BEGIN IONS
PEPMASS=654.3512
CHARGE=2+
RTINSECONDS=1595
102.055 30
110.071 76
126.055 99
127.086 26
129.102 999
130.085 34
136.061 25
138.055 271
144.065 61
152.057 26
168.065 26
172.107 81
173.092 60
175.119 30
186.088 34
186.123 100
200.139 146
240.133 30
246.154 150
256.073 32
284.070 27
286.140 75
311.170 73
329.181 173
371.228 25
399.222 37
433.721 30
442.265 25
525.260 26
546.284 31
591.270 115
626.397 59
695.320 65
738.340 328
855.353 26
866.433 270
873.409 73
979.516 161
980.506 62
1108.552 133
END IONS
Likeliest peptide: AKEIKFSEEAR [confident]
Mods: none
Chemical formula: C57H94N16O19
Theoretical neutral mass: 1306.6881 Da
Error: -0.2 ppm
Bond coverage: 7 of 10
Protein: Chaperonin GroEL (groEL, P28598)
Residues: 2-12
Protein's organism: Bacillus subtilis
Residues the ladder does not order: A1-K2, S7-E9
Marked peaks: 102.055 immonium E, 175.119 y1, 200.139 b2, 246.154 y2, 311.170 b3-H2O, 329.181 b3, 371.228 int. KEI, 433.721 y7++, 442.265 b4, 591.270 y5, 738.340 y6, 866.433 y7, 979.516 y8, 1108.552 y9

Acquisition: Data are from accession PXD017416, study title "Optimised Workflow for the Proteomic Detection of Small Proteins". The sample derives from Bacillus subtilis subsp. subtilis str. 168. Sample conditions: strain: 168 trp+; material: cells (intracellular proteins); extract: Lys-C digest; method: Q Exactive, HCD. Acquired with HCD fragmentation.